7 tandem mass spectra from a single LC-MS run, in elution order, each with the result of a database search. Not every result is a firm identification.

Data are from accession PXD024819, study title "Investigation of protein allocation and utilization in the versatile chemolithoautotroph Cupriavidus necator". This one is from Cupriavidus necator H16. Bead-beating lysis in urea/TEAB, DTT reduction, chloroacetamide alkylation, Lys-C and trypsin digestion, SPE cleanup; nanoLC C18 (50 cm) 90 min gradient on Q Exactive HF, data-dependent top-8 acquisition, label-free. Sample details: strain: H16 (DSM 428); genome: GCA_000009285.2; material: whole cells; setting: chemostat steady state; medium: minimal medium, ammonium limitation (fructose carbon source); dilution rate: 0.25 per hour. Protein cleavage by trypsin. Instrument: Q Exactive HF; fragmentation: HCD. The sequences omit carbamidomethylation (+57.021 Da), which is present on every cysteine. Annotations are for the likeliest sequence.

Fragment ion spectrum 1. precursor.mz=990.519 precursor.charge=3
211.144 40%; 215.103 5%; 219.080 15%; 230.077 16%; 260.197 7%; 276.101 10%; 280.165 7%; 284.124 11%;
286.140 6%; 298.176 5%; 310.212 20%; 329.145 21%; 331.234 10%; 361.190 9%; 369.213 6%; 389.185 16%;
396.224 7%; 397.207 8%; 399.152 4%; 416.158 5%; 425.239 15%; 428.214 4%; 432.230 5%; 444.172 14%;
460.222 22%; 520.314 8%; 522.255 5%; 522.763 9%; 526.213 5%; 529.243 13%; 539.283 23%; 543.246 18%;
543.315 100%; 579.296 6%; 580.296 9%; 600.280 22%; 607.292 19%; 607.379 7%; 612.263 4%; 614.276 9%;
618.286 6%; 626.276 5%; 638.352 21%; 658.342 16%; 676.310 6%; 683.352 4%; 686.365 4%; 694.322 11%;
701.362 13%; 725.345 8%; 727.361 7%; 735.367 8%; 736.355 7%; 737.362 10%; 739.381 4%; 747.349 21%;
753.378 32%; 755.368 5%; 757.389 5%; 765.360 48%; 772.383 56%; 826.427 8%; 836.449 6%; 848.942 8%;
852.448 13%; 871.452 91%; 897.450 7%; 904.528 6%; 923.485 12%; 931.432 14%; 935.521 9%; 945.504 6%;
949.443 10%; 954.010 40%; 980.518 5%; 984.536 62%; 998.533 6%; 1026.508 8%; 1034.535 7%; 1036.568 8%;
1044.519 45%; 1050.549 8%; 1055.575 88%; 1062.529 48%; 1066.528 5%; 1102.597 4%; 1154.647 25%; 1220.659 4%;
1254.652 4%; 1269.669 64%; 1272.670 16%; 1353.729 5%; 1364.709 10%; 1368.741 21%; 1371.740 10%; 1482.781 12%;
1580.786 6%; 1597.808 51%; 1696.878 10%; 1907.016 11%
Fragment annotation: 211.144 internal-IP, 215.103 internal-VN(deam), 219.080 b2+, 230.077 internal-N(deam)N, 260.197 y2+, 276.101 b3+, 280.165 internal-PSI-H2O, 284.124 internal-PDA, 286.140 internal-DVA, 298.176 internal-PSI, 310.212 internal-PLV, 329.145 internal-VN(deam)N, 331.234 y3+, 361.190 a4+, 369.213 internal-APSI, 389.185 b4+, 396.224 b5-CH4SO+, 397.207 internal-PDAI, 399.152 internal-DPDA, 425.239 internal-PLVN(deam), 428.214 internal-VN(deam)NV, 432.230 a5+, 444.172 internal-N(deam)NVD, 460.222 b5+, 539.283 internal-PLVN(deam)N, 543.315 y5+, 579.296 a6+, 580.296 a6+ isotope, 607.292 b6+, 607.379 internal-PSIPLV, 638.352 internal-PLVN(deam)NV, 658.342 y6+, 676.310 b7-H2O+, 694.322 b7+, 701.362 b8-CH4SO+, 737.362 a8+, 747.349 b8-H2O+, 765.360 b8+, 772.383 y7+, 848.942 y16++, 871.452 y8+, 931.432 b10-H2O+, 945.504 y18-NH3++, 949.443 b10+, 954.010 y18++, 984.536 y9+, 998.533 b11-CH4SO+, 1034.535 a11+, 1044.519 b11-H2O+, 1055.575 y10+, 1062.529 b11+, 1102.597 y21++, 1154.647 y11+, 1254.652 b13-H2O+, 1269.669 y12+, 1272.670 b13+, 1353.729 b14-H2O+, 1368.741 y13+, 1371.740 b14+, 1482.781 y14+, 1580.786 y15-NH3+, 1597.808 y15+, 1696.878 y16+, 1907.016 y18+
Leading candidate: M(ox)AGLAFSAPSIPLVN(deam)NVDVAIVNDPDAIK picked at isotope +1
Conf.: 0.70
Could also be: M(ox)AGLAFSAPSIPLVNN(deam)VDVAIVNDPDAIK picked at isotope +1 (0.15)
Species: Cupriavidus necator

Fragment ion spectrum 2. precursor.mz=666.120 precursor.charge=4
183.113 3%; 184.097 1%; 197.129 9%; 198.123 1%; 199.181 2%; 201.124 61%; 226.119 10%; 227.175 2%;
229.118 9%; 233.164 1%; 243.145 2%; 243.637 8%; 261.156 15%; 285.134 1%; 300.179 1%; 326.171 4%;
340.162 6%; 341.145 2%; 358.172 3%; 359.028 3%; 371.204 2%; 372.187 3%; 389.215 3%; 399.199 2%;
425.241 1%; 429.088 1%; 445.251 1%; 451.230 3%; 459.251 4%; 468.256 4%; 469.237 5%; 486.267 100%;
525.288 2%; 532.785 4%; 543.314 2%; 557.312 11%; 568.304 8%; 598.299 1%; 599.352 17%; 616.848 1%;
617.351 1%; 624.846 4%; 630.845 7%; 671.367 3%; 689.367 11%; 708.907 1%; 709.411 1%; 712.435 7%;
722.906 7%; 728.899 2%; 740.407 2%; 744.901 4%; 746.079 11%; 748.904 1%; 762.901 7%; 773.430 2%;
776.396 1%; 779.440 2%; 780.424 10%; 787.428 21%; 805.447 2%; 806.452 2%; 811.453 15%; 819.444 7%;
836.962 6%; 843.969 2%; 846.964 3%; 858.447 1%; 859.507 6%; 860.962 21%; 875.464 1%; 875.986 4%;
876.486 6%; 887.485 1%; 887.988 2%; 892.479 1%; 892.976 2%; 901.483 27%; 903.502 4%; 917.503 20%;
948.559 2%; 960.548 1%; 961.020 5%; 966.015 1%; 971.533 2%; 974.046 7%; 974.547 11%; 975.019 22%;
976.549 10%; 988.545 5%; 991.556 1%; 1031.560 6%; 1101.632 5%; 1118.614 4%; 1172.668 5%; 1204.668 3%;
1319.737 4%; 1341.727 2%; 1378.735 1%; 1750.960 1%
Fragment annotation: 197.129 internal-PV, 198.123 internal-PQ-CO, 199.181 internal-LI-CO, 201.124 a2+, 226.119 internal-PQ, 227.175 internal-LI, 229.118 b2+, 243.145 y2-H2O+, 243.637 y4++, 261.156 y2+, 285.134 internal-HF, 300.179 y5++, 326.171 b3+, 340.162 internal-PQN, 371.204 y3-H2O+, 372.187 y3-NH3+, 389.215 y3+, 425.241 b4+, 468.256 y4-H2O+, 469.237 y4-NH3+, 486.267 y4+, 599.352 y5+, 671.367 b13++, 712.435 y6+, 728.899 y12++, 744.901 b14++, 746.079 y20+++, 780.424 b15++, 805.447 y14-NH3++, 811.453 y22+++, 836.962 b16++, 859.507 y7+, 887.485 prec+++, 892.479 b17-H2O++, 892.976 b17-NH3++, 901.483 b17++, 966.015 b18-H2O++, 975.019 b18++, 988.545 y8+, 1031.560 b19++, 1101.632 y9+, 1118.614 y20++, 1172.668 y10+, 1204.668 b12+, 1319.737 y11+, 1341.727 b13+
Leading candidate: DLPVPGRDLAGIHFALEFLIPQNK picked at isotope +1
Conf.: 0.99
Could also be: none found
Mods: none | Chemical formula: C124H194N32O33 | Intensity explained: 64% | Species: Cupriavidus necator

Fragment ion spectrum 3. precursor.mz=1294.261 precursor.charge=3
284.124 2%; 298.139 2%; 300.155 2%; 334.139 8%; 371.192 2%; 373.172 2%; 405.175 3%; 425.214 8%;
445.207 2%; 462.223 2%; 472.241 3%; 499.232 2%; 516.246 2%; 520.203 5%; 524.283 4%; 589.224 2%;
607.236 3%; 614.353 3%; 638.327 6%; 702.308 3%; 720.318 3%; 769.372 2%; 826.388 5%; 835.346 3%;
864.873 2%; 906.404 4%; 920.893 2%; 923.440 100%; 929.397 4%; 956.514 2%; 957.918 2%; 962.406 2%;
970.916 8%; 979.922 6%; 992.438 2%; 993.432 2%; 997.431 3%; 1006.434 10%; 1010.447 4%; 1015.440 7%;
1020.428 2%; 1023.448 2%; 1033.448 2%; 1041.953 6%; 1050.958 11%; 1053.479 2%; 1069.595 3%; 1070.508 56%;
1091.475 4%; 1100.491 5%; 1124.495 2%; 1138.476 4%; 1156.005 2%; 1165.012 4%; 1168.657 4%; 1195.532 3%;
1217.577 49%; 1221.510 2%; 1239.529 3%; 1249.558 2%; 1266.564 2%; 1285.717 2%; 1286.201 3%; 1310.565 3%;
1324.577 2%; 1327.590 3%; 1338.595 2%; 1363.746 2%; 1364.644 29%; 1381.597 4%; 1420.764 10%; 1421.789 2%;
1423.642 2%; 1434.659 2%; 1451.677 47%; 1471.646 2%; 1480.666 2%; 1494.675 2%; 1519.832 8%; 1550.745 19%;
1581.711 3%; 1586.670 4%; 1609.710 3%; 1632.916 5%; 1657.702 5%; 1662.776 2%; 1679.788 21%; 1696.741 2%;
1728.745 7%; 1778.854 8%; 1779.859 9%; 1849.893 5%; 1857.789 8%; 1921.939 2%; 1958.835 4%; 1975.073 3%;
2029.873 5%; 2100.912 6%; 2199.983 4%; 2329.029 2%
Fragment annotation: 300.155 internal-IDA, 334.139 b3+, 371.192 internal-AAVE, 373.172 internal-AAET, 405.175 b4+, 425.214 y3+, 462.223 y8++, 499.232 internal-PGMNV, 520.203 b5+, 524.283 y4+, 589.224 b6-H2O+, 607.236 b6+, 638.327 y5+, 702.308 b7-H2O+, 720.318 b7+, 769.372 y6+, 826.388 y7+, 835.346 b8+, 864.873 b18++, 920.893 b19-NH3++, 923.440 y8+, 929.397 b19++, 970.916 b20-H2O++, 979.922 b20++, 992.438 a10+, 1006.434 b21-H2O++, 1015.440 b21++, 1020.428 b10+, 1041.953 b22-H2O++, 1050.958 b22++, 1053.479 y9-NH3+, 1070.508 y9+, 1100.491 b23++, 1156.005 b24-H2O++, 1165.012 b24++, 1217.577 y10+, 1249.558 b26-NH3++, 1310.565 b13-NH3+, 1327.590 b13+, 1364.644 y11+, 1434.659 y12-NH3+, 1451.677 y12+, 1471.646 b15+, 1550.745 y13+, 1586.670 b16+, 1657.702 b17+, 1662.776 y14-NH3+, 1679.788 y14+, 1728.745 b18+, 1778.854 y15+, 1779.859 y15+ isotope, 1849.893 y16+, 1857.789 b19+, 1958.835 b20+, 2029.873 b21+, 2100.912 b22+, 2199.983 b23+, 2329.029 b24+
Leading candidate: ADFADSIDANAVHGSDAAETAAVEVSFFFPGMNVYSR picked at isotope +2
Conf.: 0.99
Could also be: none found
Mods: none | Chemical formula: C171H248N44O58S | Intensity explained: 82% | Species: Cupriavidus necator

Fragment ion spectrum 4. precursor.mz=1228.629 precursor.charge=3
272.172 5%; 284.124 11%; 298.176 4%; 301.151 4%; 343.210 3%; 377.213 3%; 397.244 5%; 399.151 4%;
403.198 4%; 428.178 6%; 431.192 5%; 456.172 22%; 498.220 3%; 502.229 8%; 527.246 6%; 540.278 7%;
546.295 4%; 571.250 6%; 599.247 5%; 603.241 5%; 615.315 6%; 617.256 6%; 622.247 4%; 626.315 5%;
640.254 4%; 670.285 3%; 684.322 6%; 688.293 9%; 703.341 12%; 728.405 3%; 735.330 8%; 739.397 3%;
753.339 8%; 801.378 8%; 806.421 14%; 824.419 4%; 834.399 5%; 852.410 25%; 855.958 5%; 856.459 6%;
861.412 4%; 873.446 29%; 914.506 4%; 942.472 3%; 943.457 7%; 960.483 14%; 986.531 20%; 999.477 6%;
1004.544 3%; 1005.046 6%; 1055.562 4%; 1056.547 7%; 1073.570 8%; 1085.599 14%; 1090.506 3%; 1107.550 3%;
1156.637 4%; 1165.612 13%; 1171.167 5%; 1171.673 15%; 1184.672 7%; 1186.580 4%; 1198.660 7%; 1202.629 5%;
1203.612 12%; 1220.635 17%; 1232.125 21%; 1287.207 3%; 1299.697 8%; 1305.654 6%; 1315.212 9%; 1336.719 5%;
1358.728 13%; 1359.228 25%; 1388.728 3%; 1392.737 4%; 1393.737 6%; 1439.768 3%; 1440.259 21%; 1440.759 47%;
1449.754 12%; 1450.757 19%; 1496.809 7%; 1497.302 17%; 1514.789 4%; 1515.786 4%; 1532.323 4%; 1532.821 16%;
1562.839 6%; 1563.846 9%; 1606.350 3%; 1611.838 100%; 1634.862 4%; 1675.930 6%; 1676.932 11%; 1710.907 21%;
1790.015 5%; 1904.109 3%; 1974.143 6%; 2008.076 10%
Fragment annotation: 284.124 internal-PAN(deam), 298.176 b3-CH4SO+, 377.213 y3+, 397.244 internal-PSIV, 428.178 internal-PSQD, 431.192 internal-FPAN(deam), 456.172 internal-PAN(deam)GD, 527.246 internal-PSQDV, 540.278 y4+, 546.295 b5+, 615.315 b6-H2O+, 626.315 internal-PSQDVV, 703.341 y5+, 806.421 y14++, 855.958 y15++, 856.459 y15++ isotope, 861.412 b8+, 873.446 y7+, 942.472 b9-H2O+, 943.457 b9-NH3+, 960.483 b9+, 986.531 y8+, 1004.544 y18++, 1005.046 y18++ isotope, 1055.562 b10-H2O+, 1056.547 b10-NH3+, 1073.570 b10+, 1085.599 y9+, 1156.637 b11-CH4SO+, 1184.672 y10+, 1202.629 b11-H2O+, 1203.612 b11-NH3+, 1220.635 b11+, 1232.125 y23++, 1299.697 y11+, 1305.654 y24++, 1388.728 b13+, 1514.789 y13+, 1515.786 y13+ isotope, 1611.838 y14+, 1710.907 y15+, 2008.076 y18+
Leading candidate: TLM(ox)LASNNVLFPAN(deam)GDPSIVPSQDVVLGLYYTTR picked at isotope +1
Conf.: 0.90
Could also be: none found
Mods: oxidation on M3 and deamidation on N14 | Chemical formula: C165H260N40O53S | Intensity explained: 50% | Species: Cupriavidus necator

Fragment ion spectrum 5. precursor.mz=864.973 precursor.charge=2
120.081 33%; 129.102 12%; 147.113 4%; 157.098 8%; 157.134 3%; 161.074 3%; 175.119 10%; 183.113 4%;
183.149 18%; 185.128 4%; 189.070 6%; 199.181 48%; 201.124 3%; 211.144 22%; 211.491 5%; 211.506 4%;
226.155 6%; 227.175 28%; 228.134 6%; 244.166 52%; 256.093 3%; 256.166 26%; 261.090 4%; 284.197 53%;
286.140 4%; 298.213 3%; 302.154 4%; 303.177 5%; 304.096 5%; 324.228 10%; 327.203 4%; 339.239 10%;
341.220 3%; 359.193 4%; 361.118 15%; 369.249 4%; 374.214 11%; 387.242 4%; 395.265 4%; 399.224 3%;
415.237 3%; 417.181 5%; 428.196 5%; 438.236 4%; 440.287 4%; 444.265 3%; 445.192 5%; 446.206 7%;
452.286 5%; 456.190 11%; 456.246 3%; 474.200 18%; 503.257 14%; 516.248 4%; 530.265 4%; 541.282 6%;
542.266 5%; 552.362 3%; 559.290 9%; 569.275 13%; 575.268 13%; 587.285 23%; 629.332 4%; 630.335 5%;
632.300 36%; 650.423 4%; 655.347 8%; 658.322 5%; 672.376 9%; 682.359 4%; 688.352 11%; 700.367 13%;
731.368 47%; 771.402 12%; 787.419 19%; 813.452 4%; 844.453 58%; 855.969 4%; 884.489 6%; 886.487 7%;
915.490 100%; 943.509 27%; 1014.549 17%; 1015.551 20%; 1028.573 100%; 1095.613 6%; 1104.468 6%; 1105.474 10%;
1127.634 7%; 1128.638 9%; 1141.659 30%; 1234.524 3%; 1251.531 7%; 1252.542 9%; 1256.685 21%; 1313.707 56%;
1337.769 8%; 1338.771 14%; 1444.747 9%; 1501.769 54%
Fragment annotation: 157.134 internal-LA-CO, 161.074 internal-GM-CO, 175.119 y1+, 185.128 internal-LA, 189.070 internal-GM, 199.181 a2+, 227.175 b2+, 284.197 b3+, 286.140 internal-GDI, 298.213 internal-ILA, 302.154 internal-LGM, 303.177 y2+, 304.096 internal-MGD, 361.118 internal-GMGD, 374.214 y3+, 387.242 a4+, 399.224 internal-GDIL, 415.237 b4+, 417.181 internal-MGDI, 503.257 y4+, 559.290 a6+, 569.275 b6-H2O+, 587.285 b6+, 632.300 y5+, 672.376 a7+, 682.359 b7-H2O+, 700.367 b7+, 731.368 y6+, 813.452 b8+, 844.453 y7+, 884.489 b9+, 915.490 y8+, 1028.573 y9+, 1141.659 y10+, 1256.685 y11+, 1313.707 y12+, 1444.747 y13+, 1501.769 y14+
Leading candidate: ILGMGDILALVEEAQR picked at isotope +1
Conf.: 0.99
Could also be: none found
Mods: none | Chemical formula: C75H130N20O24S | Intensity explained: 59% | Species: Cupriavidus necator

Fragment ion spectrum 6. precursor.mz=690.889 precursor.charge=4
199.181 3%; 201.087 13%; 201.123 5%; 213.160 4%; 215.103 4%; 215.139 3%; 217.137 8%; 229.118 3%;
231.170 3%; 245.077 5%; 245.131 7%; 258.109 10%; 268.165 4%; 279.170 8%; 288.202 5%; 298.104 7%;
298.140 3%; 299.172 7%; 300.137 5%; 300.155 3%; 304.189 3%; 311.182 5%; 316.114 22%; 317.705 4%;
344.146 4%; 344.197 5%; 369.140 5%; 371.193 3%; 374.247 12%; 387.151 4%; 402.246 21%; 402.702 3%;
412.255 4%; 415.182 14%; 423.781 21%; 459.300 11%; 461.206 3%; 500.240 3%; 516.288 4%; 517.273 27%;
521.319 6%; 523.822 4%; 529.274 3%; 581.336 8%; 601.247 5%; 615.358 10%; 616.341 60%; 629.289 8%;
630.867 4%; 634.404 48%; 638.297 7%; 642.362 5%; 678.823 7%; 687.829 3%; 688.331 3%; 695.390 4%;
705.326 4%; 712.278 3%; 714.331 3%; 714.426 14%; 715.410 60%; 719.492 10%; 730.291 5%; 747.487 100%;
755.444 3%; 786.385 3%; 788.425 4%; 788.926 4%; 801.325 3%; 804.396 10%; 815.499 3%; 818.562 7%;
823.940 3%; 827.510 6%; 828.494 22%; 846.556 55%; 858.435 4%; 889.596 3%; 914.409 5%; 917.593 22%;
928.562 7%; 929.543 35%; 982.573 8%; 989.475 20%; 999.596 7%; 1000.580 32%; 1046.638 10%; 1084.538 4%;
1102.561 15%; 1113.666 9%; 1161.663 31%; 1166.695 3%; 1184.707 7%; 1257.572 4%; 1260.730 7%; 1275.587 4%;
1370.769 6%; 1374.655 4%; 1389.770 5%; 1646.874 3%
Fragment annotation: none made
Leading candidate: not identified

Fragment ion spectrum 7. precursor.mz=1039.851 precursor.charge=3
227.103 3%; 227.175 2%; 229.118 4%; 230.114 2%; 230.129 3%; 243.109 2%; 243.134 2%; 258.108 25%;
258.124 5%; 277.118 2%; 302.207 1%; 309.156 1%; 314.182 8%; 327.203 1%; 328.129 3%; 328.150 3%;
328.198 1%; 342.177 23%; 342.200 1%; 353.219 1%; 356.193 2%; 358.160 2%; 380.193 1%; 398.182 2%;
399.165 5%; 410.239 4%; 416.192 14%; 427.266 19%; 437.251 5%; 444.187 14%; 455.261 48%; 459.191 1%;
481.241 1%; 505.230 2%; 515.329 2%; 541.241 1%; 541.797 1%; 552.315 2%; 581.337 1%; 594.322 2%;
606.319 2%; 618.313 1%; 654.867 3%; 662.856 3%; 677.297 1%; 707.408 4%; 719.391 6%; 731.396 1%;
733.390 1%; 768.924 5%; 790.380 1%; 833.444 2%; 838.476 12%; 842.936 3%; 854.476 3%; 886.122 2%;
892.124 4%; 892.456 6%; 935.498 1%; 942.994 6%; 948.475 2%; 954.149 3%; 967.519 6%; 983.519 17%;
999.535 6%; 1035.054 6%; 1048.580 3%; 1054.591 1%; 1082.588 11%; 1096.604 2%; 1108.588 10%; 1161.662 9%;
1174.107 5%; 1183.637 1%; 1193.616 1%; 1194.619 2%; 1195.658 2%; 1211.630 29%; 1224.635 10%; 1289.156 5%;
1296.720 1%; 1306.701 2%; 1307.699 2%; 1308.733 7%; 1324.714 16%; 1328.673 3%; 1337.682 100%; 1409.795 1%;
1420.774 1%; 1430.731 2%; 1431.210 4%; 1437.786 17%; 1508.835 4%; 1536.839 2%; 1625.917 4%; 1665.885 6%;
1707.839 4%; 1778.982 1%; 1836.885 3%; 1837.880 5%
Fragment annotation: 230.114 a3+, 258.108 b3+, 328.150 internal-PET, 328.198 y3-NH3+, 416.192 a4+, 444.187 b4+, 459.191 internal-PETM, 515.329 y5+, 541.241 b5+, 677.297 internal-PETMFA, 838.476 y8+, 842.936 y15++, 942.994 y17++, 954.149 y25+++, 967.519 y9+, 999.535 y18++, 1035.054 y19++, 1108.588 y20++, 1174.107 y21++, 1224.635 y22++, 1289.156 y23++, 1328.673 y24-H2O++, 1337.682 y24++, 1430.731 y25++
Leading candidate: N(deam)AAWPETMFALVTGFLERDEPPELGVAR
Conf.: 0.85
Could also be: none found
Mods: deamidation on N1 | Chemical formula: C141H213N35O43S | Intensity explained: 40% | Species: Cupriavidus necator